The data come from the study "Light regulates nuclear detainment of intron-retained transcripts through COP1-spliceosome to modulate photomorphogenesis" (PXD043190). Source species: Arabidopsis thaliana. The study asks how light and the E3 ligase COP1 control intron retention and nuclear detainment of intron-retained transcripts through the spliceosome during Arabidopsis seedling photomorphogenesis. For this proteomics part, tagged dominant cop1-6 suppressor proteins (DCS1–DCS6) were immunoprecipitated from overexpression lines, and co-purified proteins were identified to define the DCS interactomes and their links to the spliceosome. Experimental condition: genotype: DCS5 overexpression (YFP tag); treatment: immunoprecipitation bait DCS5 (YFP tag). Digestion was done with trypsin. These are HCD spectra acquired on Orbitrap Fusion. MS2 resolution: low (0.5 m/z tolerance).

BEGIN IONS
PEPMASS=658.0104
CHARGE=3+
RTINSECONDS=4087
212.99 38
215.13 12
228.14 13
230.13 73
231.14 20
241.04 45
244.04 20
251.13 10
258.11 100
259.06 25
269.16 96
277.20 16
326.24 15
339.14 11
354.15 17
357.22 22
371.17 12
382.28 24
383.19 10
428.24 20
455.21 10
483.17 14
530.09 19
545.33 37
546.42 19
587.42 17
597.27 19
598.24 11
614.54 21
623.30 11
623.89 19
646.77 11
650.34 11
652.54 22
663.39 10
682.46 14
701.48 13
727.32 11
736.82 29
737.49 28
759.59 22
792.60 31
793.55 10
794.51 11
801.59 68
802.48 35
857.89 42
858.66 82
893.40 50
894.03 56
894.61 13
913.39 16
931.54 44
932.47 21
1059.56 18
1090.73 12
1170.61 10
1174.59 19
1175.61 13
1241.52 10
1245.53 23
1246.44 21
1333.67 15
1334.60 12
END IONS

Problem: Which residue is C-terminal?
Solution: Histidine, H.

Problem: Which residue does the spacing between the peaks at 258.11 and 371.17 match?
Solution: Delta = 113.06; match: leucine or isoleucine (L/I) (residue mass 113.08).

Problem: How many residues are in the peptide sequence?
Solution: 17 residues long.

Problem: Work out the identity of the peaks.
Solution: y2 +IH at 269.16 | y3 +I at 382.28 | y4 +Y at 545.33 | y6 +TI at 759.59 | y8 +GD at 931.54 | y9 +K at 1059.56 | y10 +D at 1174.59 | y11 +A at 1245.53 | y11^2+ at 623.30 | y13^2+ +NL at 736.82 | y14^2+ +E at 801.59 | y15^2+ +I at 857.89 | y16^2+ +A at 893.40 | b2 +WA at 258.11 | b3 +I at 371.17 | b6 +ENL at 727.32 | b8 +AD at 913.39 | y2-18 at 251.13 | y14-18^2+ at 792.60 | b5-17 at 597.27 | a2 at 230.13 | y8 isotope at 932.47 | y10 isotope at 1175.61 | y11 isotope at 1246.44

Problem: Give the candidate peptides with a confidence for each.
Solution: WAIENLADKGDTIYIIH 99%

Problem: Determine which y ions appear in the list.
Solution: y2, y3, y4, y6, y8, y9, y10, y11, y13, y14, y15 and y16.